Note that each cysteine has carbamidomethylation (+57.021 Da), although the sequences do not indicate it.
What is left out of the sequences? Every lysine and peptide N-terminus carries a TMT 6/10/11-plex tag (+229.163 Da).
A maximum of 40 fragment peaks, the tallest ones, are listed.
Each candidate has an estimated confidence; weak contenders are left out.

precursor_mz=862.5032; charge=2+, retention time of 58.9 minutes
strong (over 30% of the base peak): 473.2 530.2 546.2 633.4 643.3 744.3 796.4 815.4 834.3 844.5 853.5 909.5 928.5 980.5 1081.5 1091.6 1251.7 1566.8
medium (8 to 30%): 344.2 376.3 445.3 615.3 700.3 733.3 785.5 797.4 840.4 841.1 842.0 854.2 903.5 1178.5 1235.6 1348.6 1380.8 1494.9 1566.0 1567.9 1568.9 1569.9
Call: NEGITALYSGLK
Est. probability: 99%
Modified residues: only the fixed ones
Molecular formula: C72[13C]8H132N16[15N]2O23
Backbone bonds with an ion: 11 of 11
Taxon: Mus musculus
Identified fragments: 376.3 = y1 +K; 546.2 = y3 +GL; 633.4 = y4 +S; 796.4 = y5 +Y; 909.5 = y6 +L; 980.5 = y7 +A; 1081.5 = y8 +T; 1251.7 = y10 +GI; 1380.8 = y11 +E; 344.2 = b1 +N; 473.2 = b2 +E; 530.2 = b3 +G; 643.3 = b4 +I; 744.3 = b5 +T; 815.4 = b6 +A; 928.5 = b7 +L; 1091.6 = b8 +Y; 1178.5 = b9 +S; 1235.6 = b10 +G; 1348.6 = b11 +L; 445.3 = a2; 615.3 = a4; 853.5 = precursor-H2O^2

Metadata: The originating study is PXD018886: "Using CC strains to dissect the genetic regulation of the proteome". This one is from Mus musculus. Sample details: material: liver; strain: Collaborative Cross inbred strains (mixed); mixed: 10 Collaborative Cross mice of both sexes plus pooled reference channel. Cleavage enzyme: trypsin. Acquisition details: instrument Orbitrap Fusion Lumos, fragmentation CID. Fragment masses are of low resolution, good to about 0.5 m/z.